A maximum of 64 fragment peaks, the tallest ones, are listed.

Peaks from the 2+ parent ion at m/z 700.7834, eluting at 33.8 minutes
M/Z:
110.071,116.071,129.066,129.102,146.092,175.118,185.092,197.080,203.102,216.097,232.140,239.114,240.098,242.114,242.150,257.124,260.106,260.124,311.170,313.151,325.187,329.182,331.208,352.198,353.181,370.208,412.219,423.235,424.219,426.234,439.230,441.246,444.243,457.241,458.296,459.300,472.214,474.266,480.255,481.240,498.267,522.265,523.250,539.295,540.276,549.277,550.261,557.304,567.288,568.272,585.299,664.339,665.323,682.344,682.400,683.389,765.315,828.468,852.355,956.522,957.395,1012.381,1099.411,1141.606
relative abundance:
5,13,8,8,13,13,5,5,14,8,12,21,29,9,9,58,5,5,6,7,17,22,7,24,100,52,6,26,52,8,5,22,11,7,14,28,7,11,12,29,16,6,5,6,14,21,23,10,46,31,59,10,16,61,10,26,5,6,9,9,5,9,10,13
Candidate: LGMSC[Carbamidomethyl]SAEEC[Carbamidomethyl]TR
Confidence: 90%
PTMs: carbamidomethylation on C5 and carbamidomethylation on C10
Formula: C52H89N17O22S3
Theoretical neutral mass: 1399.5530 Da
Backbone bonds with an ion: 5 of 11
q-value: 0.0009
Source protein: (rape) hypothetical protein (DARMORV10_A08P30490.1, A0A817AQY6)
Taxon: Brassica napus
Measured neutral mass: 1399.552 Da
Residues whose order the peaks leave open: L1-M3, A7-T11
Fragment matches: [(175.118, "y1"), (765.315, "y6"), (852.355, "y7"), (1012.381, "y8"), (1099.411, "y9")]

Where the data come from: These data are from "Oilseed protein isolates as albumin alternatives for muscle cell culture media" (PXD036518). The study tests bulk oilseed protein isolates from rapeseed, cottonseed and soybean as cheap replacements for recombinant albumin in serum-free media for bovine muscle stem cells. The isolates were characterized by shotgun proteomics to relate their protein composition to their function in culture. Experimental condition: organism: Brassica napus; material: rapeseed protein isolate; extract: alkaline extraction, acid precipitation, soluble at pH 7.2, ultrafiltration 3 kDa. The protein sample was treated with trypsin for digestion. Data were collected with HCD fragmentation on Orbitrap Exploris 480.